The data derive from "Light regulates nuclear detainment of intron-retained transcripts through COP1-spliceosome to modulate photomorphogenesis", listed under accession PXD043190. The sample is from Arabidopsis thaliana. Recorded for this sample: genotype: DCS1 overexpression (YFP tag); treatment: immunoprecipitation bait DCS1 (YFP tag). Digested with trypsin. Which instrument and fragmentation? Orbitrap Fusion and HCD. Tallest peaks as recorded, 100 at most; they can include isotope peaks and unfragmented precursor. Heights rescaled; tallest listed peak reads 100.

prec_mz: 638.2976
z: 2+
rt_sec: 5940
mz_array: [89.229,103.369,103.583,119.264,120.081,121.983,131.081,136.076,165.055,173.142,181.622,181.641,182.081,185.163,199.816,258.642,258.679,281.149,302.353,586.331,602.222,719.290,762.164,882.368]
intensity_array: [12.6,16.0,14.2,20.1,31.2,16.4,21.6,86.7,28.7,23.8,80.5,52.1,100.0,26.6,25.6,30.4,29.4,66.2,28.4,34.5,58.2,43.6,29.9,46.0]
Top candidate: ENFNDVYIVY
Est. probability: 0.90
Mods: none; Calculated mass: 1274.5819 Da; Precursor error: -1.0 ppm; Intensity explained: 47%; Measured neutral mass: 1274.581 Da; Order not shown by the fragments: E1-V6
Fragment matches: y1 at 182.081; imm. Y at 136.076; y2 at 281.149; b5-H2O at 602.222; b7 at 882.368; b6 at 719.290; imm. F at 120.081